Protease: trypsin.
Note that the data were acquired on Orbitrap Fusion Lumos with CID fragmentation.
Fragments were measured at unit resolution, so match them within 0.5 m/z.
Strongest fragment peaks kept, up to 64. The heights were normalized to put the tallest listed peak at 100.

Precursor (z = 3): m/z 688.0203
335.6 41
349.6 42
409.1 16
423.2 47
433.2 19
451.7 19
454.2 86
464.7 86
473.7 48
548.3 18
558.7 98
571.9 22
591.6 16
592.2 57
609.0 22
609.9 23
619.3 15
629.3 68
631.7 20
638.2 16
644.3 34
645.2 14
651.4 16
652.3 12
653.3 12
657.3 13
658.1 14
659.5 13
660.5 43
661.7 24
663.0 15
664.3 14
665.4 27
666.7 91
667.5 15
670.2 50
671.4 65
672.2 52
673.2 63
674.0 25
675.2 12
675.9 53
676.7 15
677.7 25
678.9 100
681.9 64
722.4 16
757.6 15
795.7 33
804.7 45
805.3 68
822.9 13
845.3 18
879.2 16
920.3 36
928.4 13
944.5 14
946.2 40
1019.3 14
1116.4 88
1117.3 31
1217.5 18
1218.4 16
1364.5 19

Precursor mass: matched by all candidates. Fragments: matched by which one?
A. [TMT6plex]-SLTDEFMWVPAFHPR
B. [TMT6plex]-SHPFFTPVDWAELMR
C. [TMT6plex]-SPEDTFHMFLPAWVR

B, [TMT6plex]-SHPFFTPVDWAELMR. Matches among the b and y ions: 3 for A, 24 for B and 5 for C.

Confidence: very high, 99%
Annotated peaks:
m/z 349.6: b4²⁺
m/z 423.2: b5²⁺
m/z 451.7: y7-H2O²⁺
m/z 454.2: b2
m/z 473.7: b6²⁺
m/z 548.3: y4
m/z 558.7: y9²⁺
m/z 571.9: b8²⁺
m/z 619.3: y5
m/z 629.3: b9²⁺
m/z 681.9: prec-H2O³⁺
m/z 722.4: b10²⁺
m/z 804.7: y13²⁺
m/z 805.3: y6
m/z 822.9: b12²⁺
m/z 845.3: b5
m/z 879.2: b13²⁺
m/z 920.3: y7
m/z 928.4: b6-H2O
m/z 944.5: b14²⁺
m/z 1019.3: y8
m/z 1116.4: y9
m/z 1117.3: y9+i
m/z 1217.5: y10
m/z 1218.4: y10+i
m/z 1364.5: y11